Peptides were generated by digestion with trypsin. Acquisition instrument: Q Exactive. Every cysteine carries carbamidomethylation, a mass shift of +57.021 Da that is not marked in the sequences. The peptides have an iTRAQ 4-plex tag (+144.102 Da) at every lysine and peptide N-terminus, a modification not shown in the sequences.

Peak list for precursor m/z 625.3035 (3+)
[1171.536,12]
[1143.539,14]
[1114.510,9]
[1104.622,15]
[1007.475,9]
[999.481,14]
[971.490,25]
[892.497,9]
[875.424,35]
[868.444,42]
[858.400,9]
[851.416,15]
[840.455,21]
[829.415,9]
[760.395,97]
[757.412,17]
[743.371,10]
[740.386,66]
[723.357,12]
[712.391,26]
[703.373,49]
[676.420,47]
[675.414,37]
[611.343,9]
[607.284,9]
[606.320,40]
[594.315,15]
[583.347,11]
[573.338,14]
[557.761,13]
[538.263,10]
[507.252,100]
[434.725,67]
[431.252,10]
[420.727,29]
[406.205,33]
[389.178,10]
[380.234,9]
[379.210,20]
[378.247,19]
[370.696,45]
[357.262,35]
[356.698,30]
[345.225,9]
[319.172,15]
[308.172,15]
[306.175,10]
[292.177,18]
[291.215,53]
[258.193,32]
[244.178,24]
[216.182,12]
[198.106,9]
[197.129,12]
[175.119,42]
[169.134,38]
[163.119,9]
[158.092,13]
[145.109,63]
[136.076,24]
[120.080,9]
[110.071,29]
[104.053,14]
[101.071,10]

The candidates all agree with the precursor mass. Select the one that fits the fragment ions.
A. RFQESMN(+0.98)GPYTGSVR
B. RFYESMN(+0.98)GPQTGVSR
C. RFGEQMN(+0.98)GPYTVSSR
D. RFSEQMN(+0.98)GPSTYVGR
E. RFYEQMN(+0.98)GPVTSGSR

Best fit: E
Count the b and y ions that match: 1 for A, 5 for B, 1 for C, 1 for D and 18 for E.

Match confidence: very high
Fragment ions: 101.071 -> immonium Q; 104.053 -> immonium M; 120.080 -> immonium F; 136.076 -> immonium Y; 145.109 -> cleaved tag; 158.092 -> y1-NH3; 169.134 -> PV-CO internal; 175.119 -> y1; 197.129 -> PV internal; 306.175 -> b3++; 319.172 -> y3; 370.696 -> b4++; 389.178 -> y4-NH3; 406.205 -> y4; 431.252 -> b2-NH3; 434.725 -> b5++; 507.252 -> y5; 557.761 -> b7++; 583.347 -> a3; 594.315 -> b3-NH3; 606.320 -> y6; 611.343 -> b3; 703.373 -> y7; 712.391 -> a4; 723.357 -> b4-NH3; 740.386 -> b4; 743.371 -> y8-NH3; 760.395 -> y8; 851.416 -> b5-NH3; 858.400 -> y9-NH3; 868.444 -> b5; 875.424 -> y9; 971.490 -> a6; 999.481 -> b6; 1114.510 -> b7; 1143.539 -> a8; 1171.536 -> b8